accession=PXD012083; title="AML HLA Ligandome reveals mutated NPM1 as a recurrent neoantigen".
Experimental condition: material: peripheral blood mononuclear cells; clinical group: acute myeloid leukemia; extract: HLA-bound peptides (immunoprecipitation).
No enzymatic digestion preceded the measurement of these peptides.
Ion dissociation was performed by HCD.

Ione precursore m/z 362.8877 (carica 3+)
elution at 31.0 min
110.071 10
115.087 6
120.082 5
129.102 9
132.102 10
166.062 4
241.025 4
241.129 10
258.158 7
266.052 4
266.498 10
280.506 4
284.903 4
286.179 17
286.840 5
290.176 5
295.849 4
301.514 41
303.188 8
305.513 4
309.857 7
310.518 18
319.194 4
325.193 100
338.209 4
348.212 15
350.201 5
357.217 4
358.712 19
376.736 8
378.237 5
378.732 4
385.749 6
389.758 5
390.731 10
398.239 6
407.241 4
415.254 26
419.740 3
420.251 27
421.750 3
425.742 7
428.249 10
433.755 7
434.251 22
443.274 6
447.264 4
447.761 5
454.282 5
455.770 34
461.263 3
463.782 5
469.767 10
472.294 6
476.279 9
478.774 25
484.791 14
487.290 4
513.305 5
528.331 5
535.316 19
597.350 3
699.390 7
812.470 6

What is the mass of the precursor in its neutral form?
1085.641 Da, i.e. (m/z − 1.00728) × 3.

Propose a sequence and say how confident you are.
  TRLNRRSAL 0.99

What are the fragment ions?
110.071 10 unknown
115.087 6 unknown
120.082 5 unknown
129.102 9 unknown
132.102 10 y1
166.062 4 unknown
241.025 4 unknown
241.129 10 b2-NH3
258.158 7 b2
266.052 4 unknown
266.498 10 unknown
280.506 4 unknown
284.903 4 unknown
286.179 17 unknown
286.840 5 unknown
290.176 5 unknown
295.849 4 unknown
301.514 41 unknown
303.188 8 unknown
305.513 4 unknown
309.857 7 unknown
310.518 18 unknown
319.194 4 unknown
325.193 100 unknown
338.209 4 unknown
348.212 15 unknown
350.201 5 y6-NH3^2
357.217 4 prec-NH3^3
358.712 19 y6^2
376.736 8 unknown
378.237 5 unknown
378.732 4 unknown
385.749 6 unknown
389.758 5 unknown
390.731 10 b6-NH3^2
398.239 6 unknown
407.241 4 unknown
415.254 26 y7^2
419.740 3 unknown
420.251 27 unknown
421.750 3 unknown
425.742 7 unknown
428.249 10 unknown
433.755 7 b7-H2O^2
434.251 22 b7-NH3^2
443.274 6 unknown
447.264 4 unknown
447.761 5 unknown
454.282 5 unknown
455.770 34 unknown
461.263 3 unknown
463.782 5 unknown
469.767 10 b8-NH3^2
472.294 6 unknown
476.279 9 unknown
478.774 25 unknown
484.791 14 y8-NH3^2
487.290 4 unknown
513.305 5 unknown
528.331 5 unknown
535.316 19 unknown
597.350 3 unknown
699.390 7 y6-NH3
812.470 6 y7-NH3

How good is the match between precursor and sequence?
theoretical_mz=362.8879; error=-0.5 ppm.